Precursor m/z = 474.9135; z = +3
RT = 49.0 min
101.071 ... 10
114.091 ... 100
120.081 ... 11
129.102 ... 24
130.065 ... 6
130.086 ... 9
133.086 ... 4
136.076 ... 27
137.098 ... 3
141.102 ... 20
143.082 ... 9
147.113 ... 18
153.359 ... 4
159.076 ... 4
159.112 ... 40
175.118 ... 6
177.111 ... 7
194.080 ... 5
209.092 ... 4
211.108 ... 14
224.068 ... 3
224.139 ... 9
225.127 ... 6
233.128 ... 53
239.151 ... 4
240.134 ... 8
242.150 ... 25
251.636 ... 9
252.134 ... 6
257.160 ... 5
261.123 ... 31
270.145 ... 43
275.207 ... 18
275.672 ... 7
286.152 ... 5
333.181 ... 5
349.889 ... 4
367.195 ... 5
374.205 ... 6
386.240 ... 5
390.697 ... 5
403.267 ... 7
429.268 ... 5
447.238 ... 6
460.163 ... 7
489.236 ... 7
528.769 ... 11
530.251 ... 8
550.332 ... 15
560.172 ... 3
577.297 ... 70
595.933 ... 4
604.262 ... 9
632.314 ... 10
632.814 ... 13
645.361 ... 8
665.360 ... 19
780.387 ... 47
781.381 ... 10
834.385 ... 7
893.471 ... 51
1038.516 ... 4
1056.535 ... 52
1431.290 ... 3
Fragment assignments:
147.113,y1 +K
275.207,y2 +K
403.267,y3 +Q
550.332,y4 +F
275.672,y4(2+)
665.360,y5 +D
333.181,y5(2+)
780.387,y6 +D
390.697,y6(2+)
893.471,y7 +L
447.238,y7(2+)
1056.535,y8 +Y
528.769,y8(2+)
577.297,y9(2+) +P
270.145,b2 +[+42.0106]-VQ
367.195,b3 +P
129.102,y1-H2O
130.086,y1-NH3
386.240,y3-NH3
1038.516,y8-H2O
632.314,y10-H2O(2+)
632.814,y10-NH3(2+)
252.134,b2-H2O
114.091,a1
242.150,a2
233.128,internal PY-CO
257.160,internal QK
261.123,internal PY
374.205,internal PYL
489.236,internal PYLD
604.262,internal PYLDD
101.071,Imm-Q
120.081,Imm-F
136.076,Imm-Y
Candidates, best first:
* [+42.0106]-VQPYLDDFQKK: 99%
Modifications: acetylation on the N-terminus | Formula: C66H99N15O20 | Calculated mass: 1421.7191 Da | Error: -0.3 ppm | Bond coverage: 9 of 10 | From protein: Apolipoprotein A-I (APOA1, P02647) | Precursor neutral mass: 1421.719 Da | Residues the ladder does not order: V1-Q2

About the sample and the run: The sample material stems from Homo sapiens. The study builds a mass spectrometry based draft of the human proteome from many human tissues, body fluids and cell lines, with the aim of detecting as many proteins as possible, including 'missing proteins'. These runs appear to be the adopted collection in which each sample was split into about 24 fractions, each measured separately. Proteins were cut into peptides with trypsin. The experiment used HCD for fragmentation.